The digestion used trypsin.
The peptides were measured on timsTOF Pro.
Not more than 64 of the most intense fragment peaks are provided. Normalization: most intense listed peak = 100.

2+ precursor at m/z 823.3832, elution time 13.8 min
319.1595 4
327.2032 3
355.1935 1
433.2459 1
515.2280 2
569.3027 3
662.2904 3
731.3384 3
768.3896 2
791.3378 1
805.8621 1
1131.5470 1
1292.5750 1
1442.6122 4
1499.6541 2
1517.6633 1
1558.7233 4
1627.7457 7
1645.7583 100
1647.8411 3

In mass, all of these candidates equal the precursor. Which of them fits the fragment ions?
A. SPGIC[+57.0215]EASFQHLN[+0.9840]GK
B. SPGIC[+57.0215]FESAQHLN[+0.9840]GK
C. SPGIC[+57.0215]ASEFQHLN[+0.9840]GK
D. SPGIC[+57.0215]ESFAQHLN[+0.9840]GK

The peptide is SPGIC[+57.0215]FESAQHLN[+0.9840]GK (B). Compare the matched b and y ions: 9 for A, 12 for B, 9 for C and 10 for D.

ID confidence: confident
Fragment ions: {"319.1595": "y3", "327.2032": "a4", "355.1935": "b4", "515.2280": "b5", "569.3027": "y5", "662.2904": "b6", "731.3384": "y13²⁺", "768.3896": "y7", "791.3378": "b7", "1131.5470": "y10", "1442.6122": "b13", "1499.6541": "b14", "1558.7233": "y14", "1645.7583": "parent"}